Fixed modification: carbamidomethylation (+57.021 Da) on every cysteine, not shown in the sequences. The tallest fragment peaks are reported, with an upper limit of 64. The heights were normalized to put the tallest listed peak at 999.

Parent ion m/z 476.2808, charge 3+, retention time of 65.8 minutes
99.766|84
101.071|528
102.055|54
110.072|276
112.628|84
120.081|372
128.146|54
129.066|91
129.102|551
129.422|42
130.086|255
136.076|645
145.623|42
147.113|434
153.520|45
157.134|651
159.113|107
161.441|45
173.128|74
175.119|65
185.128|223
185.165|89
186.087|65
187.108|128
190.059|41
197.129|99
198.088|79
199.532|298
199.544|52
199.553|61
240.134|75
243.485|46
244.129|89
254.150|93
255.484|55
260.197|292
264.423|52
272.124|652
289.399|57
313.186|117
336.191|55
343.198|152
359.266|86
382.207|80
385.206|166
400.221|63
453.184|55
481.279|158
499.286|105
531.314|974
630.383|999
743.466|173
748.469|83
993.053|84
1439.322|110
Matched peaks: imm(Q) (101.071), y1-H2O (129.102), y1-NH3 (130.086), y1 (147.113), a2 (157.134), SV-CO internal (159.113), b2 (185.128), GQ internal (186.087), SV internal (187.108), SVG internal (244.129), y2 (260.197), VGD internal (272.124), b3 (313.186), y3 (359.266), b4-H2O (382.207), IVGD internal (385.206), b4 (400.221), b5-H2O (481.279), b5 (499.286), y5 (531.314), y6 (630.383), y7 (743.466)
Top candidate: ALQSVGQIVGDVLK
Certainty: 0.99
Calculated mass: 1425.8191 Da; Mass error: +1.0 ppm; Neutral mass: 1425.821 Da; Order not fixed by the main ion series: A1-L2, G6-Q7, G10-D11

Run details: The sample under study is from Schistosoma mansoni. The peptides come from proteins digested with trypsin.